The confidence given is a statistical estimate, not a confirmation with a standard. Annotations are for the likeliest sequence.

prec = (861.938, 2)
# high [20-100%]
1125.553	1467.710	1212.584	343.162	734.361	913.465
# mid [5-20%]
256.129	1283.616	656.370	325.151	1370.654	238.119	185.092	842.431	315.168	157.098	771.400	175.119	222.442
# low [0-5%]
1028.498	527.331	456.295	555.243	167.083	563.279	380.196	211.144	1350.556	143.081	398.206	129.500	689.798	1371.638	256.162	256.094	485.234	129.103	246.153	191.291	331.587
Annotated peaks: 1125.553: y11, 1467.710: y15, 1212.584: y12, 343.162: PSAS internal, 734.361: y15^2, 913.465: y9, 256.129: PSA internal, 1283.616: y13, 656.370: y6, 1370.654: y14, 238.119: PSA-H2O internal, 185.092: PS internal, 842.431: y8, 157.098: PS-CO internal, 771.400: y7, 175.119: y1, 1028.498: y10, 527.331: y5, 456.295: y4, 555.243: PSASPD internal, 167.083: PS-H2O internal, 563.279: y11^2, 211.144: IP internal, 143.081: b2, 256.162: b3, 246.153: y2
Peptide call: AAIPSASPDAADEAPLAR - very high
Theoretical neutral mass: 1721.8584 Da; Explained intensity: 88%; Bonds covered: 15 of 17; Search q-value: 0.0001; Protein match: Cell division control protein 73 C-terminal domain-containing protein (BJF96_g3493, A0A2J8C897); Position in protein: 21-38; Organism: Verticillium dahliae; Measured neutral mass: 1721.861 Da

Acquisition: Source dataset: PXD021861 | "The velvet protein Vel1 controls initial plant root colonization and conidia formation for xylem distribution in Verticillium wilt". Biological source: Verticillium dahliae JR2. The study characterises the four velvet proteins of the plant-pathogenic fungus Verticillium dahliae (Vel1, Vel2, Vel3, Vos1) in development, secondary metabolism and tomato infection. For the proteomics part, GFP-tagged velvet proteins were affinity-purified from vegetative mycelium with GFP-Trap beads and compared with free GFP and wild-type controls to find interaction partners. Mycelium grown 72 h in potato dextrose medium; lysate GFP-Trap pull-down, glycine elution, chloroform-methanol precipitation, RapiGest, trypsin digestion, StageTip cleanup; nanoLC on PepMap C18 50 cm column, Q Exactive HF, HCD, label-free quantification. Experimental condition: strain: JR2; material: mycelium; medium: potato dextrose medium; time: 72 h growth; extract: GFP-Trap affinity pull-down. Proteolysis was carried out with trypsin. Spectra were acquired on Q Exactive HF. Note that fragments of known charge are reported as if singly charged.